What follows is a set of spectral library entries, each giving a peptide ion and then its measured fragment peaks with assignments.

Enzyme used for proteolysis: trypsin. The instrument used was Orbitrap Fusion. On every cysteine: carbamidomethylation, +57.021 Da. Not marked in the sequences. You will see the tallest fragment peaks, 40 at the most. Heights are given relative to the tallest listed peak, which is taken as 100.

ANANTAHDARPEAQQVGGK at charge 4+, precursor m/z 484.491
(128.094,17.80)
(129.102,43.33) y1-H2O
(130.086,14.34) y1-NH3
(141.066,67.43)
(147.113,26.71) y1
(158.092,31.84) a2
(169.061,58.69) b2-NH3
(173.128,25.12)
(186.087,74.27) b2
(186.123,12.87) y2-H2O
(204.134,29.42) y2
(216.097,13.37) int NT
(261.155,77.15) y3
(269.124,19.74)
(309.119,13.01)
(360.223,31.35) y4
(464.904,44.65) y13³⁺
(488.583,18.02) y14³⁺
(488.918,18.30) y14³⁺+i
(516.595,16.67)
(517.244,18.46)
(522.265,27.37) y15³⁺
(554.605,20.08)
(560.614,31.93)
(570.810,86.08) y11²⁺
(583.958,31.59) y17³⁺
(587.286,15.20)
(587.621,20.85)
(605.281,12.92)
(610.622,43.07)
(616.298,47.53)
(622.307,13.05)
(628.323,72.80) y12²⁺
(696.852,100.00) y13²⁺
(732.371,49.61) y14²⁺
(732.872,49.71) y14²⁺+i
(782.894,51.61) y15²⁺
(839.916,18.04) y16²⁺
(840.417,26.20) y16²⁺+i
(913.469,18.68) y9
Estimated confidence: 99%

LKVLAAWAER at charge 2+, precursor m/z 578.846
(120.080,14.12)
(129.102,86.72)
(136.076,9.00)
(148.048,8.42)
(148.057,8.97)
(148.065,11.63)
(148.074,16.99)
(148.083,32.40)
(148.112,33.96)
(148.121,14.97)
(148.130,9.45)
(148.138,10.47)
(148.147,6.99)
(148.156,6.39)
(149.045,11.20)
(167.055,10.81)
(175.119,21.62) y1
(185.165,10.84) int VL-CO
(213.159,6.81) int VL
(242.186,23.95) b2
(256.165,15.76) int LAA
(260.106,11.69)
(299.061,19.41)
(341.254,18.24) b3
(359.030,5.96)
(369.250,6.68)
(416.037,6.82)
(435.235,7.70)
(475.004,6.43)
(505.277,7.59)
(522.305,12.06) y9²⁺
(561.278,9.72) y4
(621.298,25.51)
(632.315,24.28) y5
(703.352,46.07) y6
(759.442,7.83)
(760.911,6.00)
(816.438,74.27) y7
(897.446,15.76)
(915.504,100.00) y8
Estimated confidence: 99%

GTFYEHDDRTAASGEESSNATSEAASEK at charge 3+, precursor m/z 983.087
(120.081,100.00) imm F
(129.102,21.11) y1-H2O
(136.075,19.01) imm Y
(147.113,23.91) y1
(173.555,8.53)
(199.071,13.87)
(258.144,14.28) y2-H2O
(276.155,15.41) y2
(283.144,22.60)
(288.134,58.50) b3-H2O
(306.144,20.23) b3
(363.187,57.62) y3
(434.223,37.35) y4
(505.261,45.21) y5
(602.755,6.98) b10-H2O²⁺
(634.303,17.94) y6
(647.278,8.42) b11²⁺
(682.795,14.25) b12²⁺
(717.308,13.94)
(721.334,47.24) y7
(726.311,13.59) b13²⁺
(819.346,29.44) b15²⁺
(822.385,43.85) y8
(883.865,21.67) b16²⁺
(893.420,32.18) y9
(918.378,19.68) b17-H2O²⁺
(961.891,7.99) b18-H2O²⁺
(977.411,14.40) parent-NH3³⁺
(1007.466,35.13) y10
(1027.922,24.44) b19²⁺
(1040.443,13.54)
(1049.456,19.19) y21²⁺
(1063.437,14.05) b20²⁺
(1094.494,19.31) y11
(1106.974,23.50) y22²⁺
(1175.508,29.08) y23²⁺
(1181.525,17.26) y12
(1240.018,18.16) y24²⁺
(1293.550,7.11) b11
(1321.548,15.11) y25²⁺
Estimated confidence: 99%

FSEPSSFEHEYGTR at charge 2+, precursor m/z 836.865
(120.081,16.58) imm F
(157.097,3.25) int PS-CO
(175.119,5.47) y1
(185.091,3.04) int PS
(199.071,4.26) int SE-H2O
(207.113,10.28) a2
(217.083,2.75) int SE
(217.097,20.07) b2-H2O
(235.108,11.54) b2
(254.113,3.31) int PSS-H2O
(272.123,2.98) int PSS
(333.187,9.62) y3
(346.139,13.73) b3-H2O
(364.149,3.00) b3
(381.680,2.88)
(391.197,3.45)
(496.250,17.13) y4
(519.735,2.80) y8²⁺
(548.238,5.27) b5
(554.247,3.36) y9-H2O²⁺
(563.251,11.73) y9²⁺
(597.762,4.06) y10-H2O²⁺
(606.767,17.46) y10²⁺
(611.761,4.22)
(625.295,14.47) y5
(646.289,12.25) y11-H2O²⁺
(655.294,100.00) y11²⁺
(685.293,3.07) int PSSFEH
(701.806,3.16)
(710.810,25.05) y12-H2O²⁺
(719.816,4.39) y12²⁺
(762.353,30.83) y6
(763.344,10.06)
(814.336,3.40)
(827.860,4.27) parent-H2O²⁺
(891.395,22.96) y7
(1038.464,20.31) y8
(1125.495,18.36) y9
(1212.526,18.24) y10
(1309.580,50.88) y11
Estimated confidence: 99%